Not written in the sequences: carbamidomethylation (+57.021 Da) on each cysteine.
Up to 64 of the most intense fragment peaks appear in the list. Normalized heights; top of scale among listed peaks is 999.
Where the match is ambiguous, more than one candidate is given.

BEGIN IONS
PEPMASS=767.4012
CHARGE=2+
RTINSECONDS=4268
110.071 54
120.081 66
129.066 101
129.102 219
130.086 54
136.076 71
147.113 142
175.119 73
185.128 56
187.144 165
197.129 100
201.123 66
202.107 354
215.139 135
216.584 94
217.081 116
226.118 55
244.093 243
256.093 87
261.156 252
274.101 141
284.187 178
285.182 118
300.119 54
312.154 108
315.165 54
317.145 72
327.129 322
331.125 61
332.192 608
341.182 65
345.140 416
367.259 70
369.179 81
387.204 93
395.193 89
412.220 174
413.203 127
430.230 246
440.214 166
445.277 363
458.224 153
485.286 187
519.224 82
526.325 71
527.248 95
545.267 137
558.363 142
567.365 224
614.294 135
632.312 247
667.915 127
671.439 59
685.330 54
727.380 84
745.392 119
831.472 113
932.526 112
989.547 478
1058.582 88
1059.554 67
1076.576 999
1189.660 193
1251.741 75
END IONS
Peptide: AGDTLSGTCLLIANK (near certain)
Chemical formula: C64H112N18O23S
Monoisotopic mass: 1532.7868 Da
Matched intensity: 63%
Bond coverage: 13 of 14
Source protein: Histone-arginine methyltransferase CARM1 (Carm1, Q9WVG6)
Taxon: Mus musculus
Measured neutral mass: 1532.788 Da
Order taken from the database: A1-G2
Explained peaks: [(129.066, "b2"), (129.102, "y1-H2O"), (130.086, "y1-NH3"), (147.113, "y1"), (185.128, "IA internal"), (187.144, "TL-CO internal"), (197.129, "TL-H2O internal"), (201.123, "LS internal"), (215.139, "TL internal"), (217.081, "DT internal"), (244.093, "b3"), (261.156, "y2"), (315.165, "y3-NH3"), (317.145, "a4"), (327.129, "b4-H2O"), (332.192, "y3"), (345.140, "b4"), (387.204, "CLL internal"), (430.230, "a5"), (440.214, "b5-H2O"), (445.277, "y4"), (458.224, "b5"), (527.248, "b6-H2O"), (558.363, "y5"), (671.439, "y6"), (831.472, "y7"), (932.526, "y8"), (989.547, "y9"), (1059.554, "y10-NH3"), (1076.576, "y10"), (1189.660, "y11")]

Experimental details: Derived from Mus musculus. The sample: strain: C57BL/6; material: jejunum enterocytes. The proteins were cleaved with trypsin. Precursor fragmentation: HCD.